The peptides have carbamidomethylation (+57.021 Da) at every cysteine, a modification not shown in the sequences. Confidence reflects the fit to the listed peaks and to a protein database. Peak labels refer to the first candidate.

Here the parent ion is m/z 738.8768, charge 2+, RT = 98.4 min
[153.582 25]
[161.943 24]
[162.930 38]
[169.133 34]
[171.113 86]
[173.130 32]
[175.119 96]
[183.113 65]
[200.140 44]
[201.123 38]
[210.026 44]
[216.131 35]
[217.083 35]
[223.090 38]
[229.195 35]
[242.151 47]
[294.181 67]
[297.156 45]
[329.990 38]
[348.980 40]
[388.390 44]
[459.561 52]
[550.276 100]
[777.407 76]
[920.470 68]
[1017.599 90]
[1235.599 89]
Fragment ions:
m/z 175.119: y1 +R
m/z 550.276: y4 +PFM
m/z 777.407: y6 +NI
m/z 1235.599: y10
m/z 171.113: b2 +VA
m/z 242.151: b3 +A
Proposed sequence: VAAANCINIPFMR
Confidence: 80%
Observed mass: 1475.739 Da

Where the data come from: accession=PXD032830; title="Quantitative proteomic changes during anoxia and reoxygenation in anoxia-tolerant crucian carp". The study asks how the proteome of the anoxia-tolerant crucian carp responds to anoxia and reoxygenation. Brain, heart and liver from fish kept in normoxia, five days of anoxia, or five days of anoxia plus one day of reoxygenation (six fish per group) were analysed by label-free proteomics. The sample: organism: Carassius carassius. The proteins underwent trypsin digestion. The experiment used Q Exactive as its mass spectrometer.